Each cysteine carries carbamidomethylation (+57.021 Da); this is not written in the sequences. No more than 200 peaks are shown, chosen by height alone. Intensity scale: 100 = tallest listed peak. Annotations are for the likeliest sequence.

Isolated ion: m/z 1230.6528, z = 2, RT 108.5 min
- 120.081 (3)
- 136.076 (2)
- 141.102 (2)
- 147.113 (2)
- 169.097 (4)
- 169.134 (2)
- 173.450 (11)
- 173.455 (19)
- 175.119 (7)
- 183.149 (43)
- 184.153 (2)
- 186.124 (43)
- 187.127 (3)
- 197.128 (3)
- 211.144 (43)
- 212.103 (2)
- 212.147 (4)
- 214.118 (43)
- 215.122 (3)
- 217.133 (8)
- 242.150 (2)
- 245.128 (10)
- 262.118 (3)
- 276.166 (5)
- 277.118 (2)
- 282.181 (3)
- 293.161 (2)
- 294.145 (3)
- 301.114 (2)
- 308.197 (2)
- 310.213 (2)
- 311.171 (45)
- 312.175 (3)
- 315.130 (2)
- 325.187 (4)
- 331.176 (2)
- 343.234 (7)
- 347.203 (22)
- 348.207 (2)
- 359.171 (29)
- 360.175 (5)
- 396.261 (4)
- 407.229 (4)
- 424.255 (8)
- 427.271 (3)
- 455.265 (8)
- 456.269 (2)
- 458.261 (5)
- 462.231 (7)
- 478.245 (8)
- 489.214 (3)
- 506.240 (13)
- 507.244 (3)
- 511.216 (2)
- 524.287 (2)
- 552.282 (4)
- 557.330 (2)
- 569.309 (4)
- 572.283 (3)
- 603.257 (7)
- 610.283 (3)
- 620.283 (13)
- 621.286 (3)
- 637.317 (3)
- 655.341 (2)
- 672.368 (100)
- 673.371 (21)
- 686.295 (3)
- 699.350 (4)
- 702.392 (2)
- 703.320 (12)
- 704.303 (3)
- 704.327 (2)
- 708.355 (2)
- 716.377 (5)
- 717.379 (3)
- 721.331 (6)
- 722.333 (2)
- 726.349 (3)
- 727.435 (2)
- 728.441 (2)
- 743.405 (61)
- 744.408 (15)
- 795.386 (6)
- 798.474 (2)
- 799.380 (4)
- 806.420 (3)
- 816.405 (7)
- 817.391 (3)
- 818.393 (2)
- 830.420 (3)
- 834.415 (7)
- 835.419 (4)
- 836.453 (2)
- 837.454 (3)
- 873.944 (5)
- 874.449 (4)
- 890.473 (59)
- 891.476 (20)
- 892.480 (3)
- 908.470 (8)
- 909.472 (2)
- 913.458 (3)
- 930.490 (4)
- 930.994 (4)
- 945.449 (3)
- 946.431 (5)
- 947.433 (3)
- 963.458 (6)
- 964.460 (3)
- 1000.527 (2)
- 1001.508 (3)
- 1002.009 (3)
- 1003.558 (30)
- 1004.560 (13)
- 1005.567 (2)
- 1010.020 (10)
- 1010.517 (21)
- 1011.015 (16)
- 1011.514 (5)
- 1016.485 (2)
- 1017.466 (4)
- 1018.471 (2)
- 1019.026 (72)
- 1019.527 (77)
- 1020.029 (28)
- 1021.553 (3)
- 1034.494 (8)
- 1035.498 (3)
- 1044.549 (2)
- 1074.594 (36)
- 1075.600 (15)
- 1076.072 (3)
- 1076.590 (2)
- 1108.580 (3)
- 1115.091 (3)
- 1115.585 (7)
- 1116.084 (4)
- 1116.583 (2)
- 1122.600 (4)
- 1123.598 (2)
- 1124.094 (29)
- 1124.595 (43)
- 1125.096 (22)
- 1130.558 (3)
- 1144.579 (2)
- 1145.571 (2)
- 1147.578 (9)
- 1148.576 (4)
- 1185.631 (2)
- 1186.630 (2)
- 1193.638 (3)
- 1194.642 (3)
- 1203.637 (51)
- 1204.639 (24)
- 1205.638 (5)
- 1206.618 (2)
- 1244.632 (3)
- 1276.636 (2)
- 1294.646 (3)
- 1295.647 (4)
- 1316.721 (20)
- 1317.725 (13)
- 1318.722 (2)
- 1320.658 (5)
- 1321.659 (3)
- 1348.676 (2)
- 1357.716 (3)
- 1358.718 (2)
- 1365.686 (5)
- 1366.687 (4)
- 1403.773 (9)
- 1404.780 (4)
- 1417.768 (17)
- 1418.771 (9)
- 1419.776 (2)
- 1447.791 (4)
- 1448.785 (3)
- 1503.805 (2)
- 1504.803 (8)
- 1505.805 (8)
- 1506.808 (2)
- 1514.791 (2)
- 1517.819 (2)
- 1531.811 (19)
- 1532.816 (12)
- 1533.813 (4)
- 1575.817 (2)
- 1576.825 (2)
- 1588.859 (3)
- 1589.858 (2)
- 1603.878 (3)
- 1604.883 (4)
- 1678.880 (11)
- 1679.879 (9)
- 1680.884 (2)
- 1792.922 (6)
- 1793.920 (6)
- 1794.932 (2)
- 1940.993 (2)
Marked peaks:
m/z 175.119: y1
m/z 276.166: y2
m/z 347.203: y3
m/z 462.231: y4
m/z 672.368: y6
m/z 743.405: y7
m/z 890.473: y8
m/z 1003.558: y9
m/z 1074.594: y10
m/z 1203.637: y11
m/z 1316.721: y12
m/z 1417.768: y13
m/z 1531.811: y14
m/z 1678.880: y15
m/z 1792.922: y16
m/z 1019.026: y18++
m/z 1124.094: y20++
m/z 214.118: b2
m/z 311.171: b3
m/z 424.255: b4
m/z 1144.579: b10
m/z 655.341: y6-NH3
m/z 1185.631: y11-H2O
m/z 1514.791: y14-NH3
m/z 1010.020: y18-H2O++
m/z 1010.517: y18-NH3++
m/z 1115.091: y20-H2O++
m/z 1115.585: y20-NH3++
m/z 293.161: b3-H2O
m/z 294.145: b3-NH3
m/z 407.229: b4-NH3
m/z 186.124: a2
m/z 396.261: a4
m/z 1116.583: a10
m/z 141.102: int AP-CO
m/z 169.097: int AP
m/z 169.134: int VP-CO
m/z 183.149: int PI-CO
m/z 197.128: int VP
m/z 211.144: int PI
m/z 217.133: int PF-CO
m/z 245.128: int PF
m/z 262.118: int FN
m/z 282.181: int APL
m/z 308.197: int PIP
m/z 310.213: int VPI
m/z 359.171: int PFN
m/z 455.265: int PIPF
m/z 506.240: int PFNF
m/z 569.309: int PIPFN
m/z 620.283: int PFNFN
m/z 716.377: int PIPFNF
m/z 721.331: int PFNFNT
m/z 120.081: immonium F
m/z 184.153: int PI-CO 13C
m/z 187.127: a2 13C
m/z 212.147: int PI 13C
m/z 215.122: b2 13C
m/z 312.175: b3 13C
m/z 348.207: y3 13C
m/z 360.175: int PFN 13C
m/z 456.269: int PIPF 13C
m/z 507.244: int PFNF 13C
m/z 621.286: int PFNFN 13C
m/z 673.371: y6 13C
m/z 717.379: int PIPFNF 13C
m/z 722.333: int PFNFNT 13C
m/z 744.408: y7 13C
m/z 891.476: y8 13C
m/z 892.480: y8 13C2
m/z 1004.560: y9 13C
m/z 1005.567: y9 13C2
m/z 1011.015: y18-NH3++ 13C
m/z 1011.514: y18-NH3++ 13C2
m/z 1019.527: y18++ 13C
m/z 1020.029: y18++ 13C2
m/z 1075.600: y10 13C
m/z 1116.084: y20-NH3++ 13C
m/z 1124.595: y20++ 13C
m/z 1125.096: y20++ 13C2
m/z 1186.630: y11-H2O 13C
m/z 1204.639: y11 13C
m/z 1205.638: y11 13C2
m/z 1317.725: y12 13C
m/z 1318.722: y12 13C2
m/z 1418.771: y13 13C
m/z 1419.776: y13 13C2
m/z 1532.816: y14 13C
m/z 1533.813: y14 13C2
m/z 1679.879: y15 13C
m/z 1680.884: y15 13C2
m/z 1793.920: y16 13C
m/z 1794.932: y16 13C2
Candidate sequences:
1. NVPIPFNFNTIEALFAPLDATR: 99%
Elemental formula: C115H174N28O32; Theoretical neutral mass: 2459.2849 Da; Precursor error: +2.5 ppm; Share of listed intensity explained: 78%; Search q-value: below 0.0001; Protein match: UDP-galactopyranose mutase (glf, A0AA86DZI0)

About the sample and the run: The study's record names Sulfurospirillum multivorans and Sulfurospirillum cavolei NBRC 109482. Proteins were digested with trypsin. The spectra come from Orbitrap Fusion, and fragmentation was by HCD.